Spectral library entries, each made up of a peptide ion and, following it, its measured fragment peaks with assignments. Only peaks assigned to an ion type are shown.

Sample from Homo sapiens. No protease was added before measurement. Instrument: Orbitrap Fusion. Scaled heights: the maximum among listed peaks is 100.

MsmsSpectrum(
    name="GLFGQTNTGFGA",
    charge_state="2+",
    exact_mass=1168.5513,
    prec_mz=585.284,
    peaks=[
    (86.096,33,"L/I immonium"),
    (90.055,17,"y1"),
    (101.071,8,"Q immonium"),
    (120.081,100,"F immonium"),
    (143.118,20,"a2"),
    (147.076,61,"y2"),
    (171.113,9,"b2"),
    (177.102,10,"int FG-CO"),
    (205.097,17,"int FG"),
    (216.098,10,"int TN"),
    (294.145,10,"y3"),
    (318.181,10,"b3"),
    (333.156,15,"y4-H2O"),
    (351.167,7,"y4"),
    (452.214,19,"y5"),
    (503.262,25,"b5"),
    (566.258,16,"y6"),
    (604.310,13,"b6"),
    (649.294,6,"y7-H2O"),
    (667.305,50,"y7"),
    (802.373,7,"b8-NH3"),
    (819.398,7,"b8"),
    (834.373,7,"y9-H2O"),
    (852.384,20,"y9"),
    (876.419,23,"b9"),
    (1005.478,22,"b10-H2O"),
    (1006.468,34,"b10-NH3"),
    (1023.488,45,"b10"),
    (1052.509,23,"a11"),
    (1080.506,7,"b11")
]
)
Est. probability: 99%

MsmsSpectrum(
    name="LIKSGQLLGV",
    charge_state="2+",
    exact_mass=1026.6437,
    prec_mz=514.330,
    peaks=[
    (84.044,2,"Q-NH3 immonium"),
    (84.080,11,"K-NH3 immonium"),
    (86.096,54,"L/I immonium"),
    (101.071,2,"Q immonium"),
    (118.086,5,"y1"),
    (143.117,4,"int LG-CO"),
    (171.112,4,"int LG"),
    (175.107,10,"y2"),
    (199.180,12,"a2"),
    (227.175,7,"b2"),
    (273.119,2,"int SGQ"),
    (288.191,2,"y3"),
    (370.735,1,"b7^2+"),
    (386.203,3,"int SGQL"),
    (427.279,5,"b8^2+"),
    (442.304,2,"b4"),
    (448.783,2,"y9-H2O^2+"),
    (505.325,2,"p-H2O^2+"),
    (610.352,2,"b6-NH3"),
    (627.383,10,"b6"),
    (740.469,12,"b7"),
    (783.473,7,"y8-H2O"),
    (801.482,27,"y8"),
    (853.551,14,"b8"),
    (1027.650,100,"p")
]
)
Est. probability: 99%

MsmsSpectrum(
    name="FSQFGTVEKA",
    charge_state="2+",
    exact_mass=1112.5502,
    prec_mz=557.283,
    peaks=[
    (84.045,4,"E-H2O immonium"),
    (84.081,4,"K-NH3 immonium"),
    (101.072,6,"Q immonium"),
    (120.081,12,"F immonium"),
    (201.125,1,"y2-NH3"),
    (207.114,3,"a2"),
    (218.151,2,"y2"),
    (235.109,2,"b2"),
    (329.184,1,"y3-H2O"),
    (345.158,2,"b3-H2O"),
    (347.195,1,"y3"),
    (363.168,1,"b3"),
    (431.229,1,"y8-H2O^2+"),
    (548.277,4,"p-H2O^2+"),
    (604.336,6,"y6"),
    (668.307,1,"b6"),
    (751.404,8,"y7"),
    (862.437,2,"y8-NH3"),
    (878.404,2,"b8-H2O"),
    (879.464,8,"y8"),
    (896.423,5,"b8"),
    (966.495,6,"y9"),
    (1113.566,100,"p")
]
)
Est. probability: 99%

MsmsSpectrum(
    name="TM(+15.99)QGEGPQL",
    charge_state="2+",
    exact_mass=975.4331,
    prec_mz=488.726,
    peaks=[
    (84.044,14,"E-H2O immonium"),
    (86.096,100,"L/I immonium"),
    (101.071,23,"Q immonium"),
    (132.102,33,"y1"),
    (185.092,6,"b2-CH4SO"),
    (242.150,43,"y2-H2O"),
    (243.134,9,"y2-NH3"),
    (249.090,14,"b2"),
    (283.141,17,"int GPQ"),
    (340.186,13,"y3-NH3"),
    (357.214,6,"y3"),
    (377.150,8,"b3"),
    (414.236,36,"y4"),
    (479.721,36,"p-H2O^2+"),
    (480.210,24,"p-NH3^2+"),
    (545.201,8,"b5-H2O"),
    (563.214,70,"b5"),
    (602.225,23,"b6-H2O"),
    (620.235,57,"b6"),
    (717.288,9,"b7"),
    (845.346,56,"b8")
]
)
Est. probability: 99%

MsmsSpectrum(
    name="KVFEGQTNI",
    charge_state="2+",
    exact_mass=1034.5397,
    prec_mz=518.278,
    peaks=[
    (84.044,9,"E-H2O immonium"),
    (84.081,27,"K-NH3 immonium"),
    (86.097,62,"L/I immonium"),
    (87.055,9,"N immonium"),
    (101.071,4,"Q immonium"),
    (120.081,12,"F immonium"),
    (132.102,21,"y1"),
    (228.171,6,"b2"),
    (229.119,6,"y2-NH3"),
    (246.145,15,"y2"),
    (347.193,11,"y3"),
    (375.240,13,"b3"),
    (452.731,10,"b8^2+"),
    (462.199,4,"int FEGQ"),
    (504.283,20,"b4"),
    (509.769,20,"p-NH3^2+"),
    (532.274,7,"y5"),
    (561.305,5,"b5"),
    (661.315,6,"y6"),
    (672.337,4,"b6-NH3"),
    (689.363,35,"b6"),
    (772.400,25,"b7-H2O"),
    (790.410,30,"b7"),
    (808.384,8,"y7"),
    (876.462,4,"a8"),
    (886.440,21,"b8-H2O"),
    (887.428,11,"b8-NH3"),
    (904.452,42,"b8"),
    (1035.551,100,"p")
]
)
Est. probability: 99%

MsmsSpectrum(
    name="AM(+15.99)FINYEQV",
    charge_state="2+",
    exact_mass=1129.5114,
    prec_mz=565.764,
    peaks=[
    (84.045,36,"E-H2O immonium"),
    (86.097,95,"L/I immonium"),
    (101.071,19,"Q immonium"),
    (102.055,23,"E immonium"),
    (118.087,30,"y1"),
    (120.082,17,"F immonium"),
    (136.077,45,"Y immonium"),
    (219.081,41,"b2"),
    (228.136,36,"y2-H2O"),
    (229.120,34,"y2-NH3"),
    (246.147,28,"y2"),
    (278.115,7,"int NY"),
    (358.164,8,"y3-NH3"),
    (366.151,35,"b3"),
    (407.158,7,"int NYE"),
    (451.241,17,"a4"),
    (479.235,30,"b4"),
    (538.257,9,"y4"),
    (593.280,27,"b5"),
    (652.301,15,"y5"),
    (739.317,9,"b6-NH3"),
    (756.345,61,"b6"),
    (868.362,19,"b7-NH3"),
    (885.386,100,"b7"),
    (1013.447,47,"b8")
]
)
Est. probability: 99%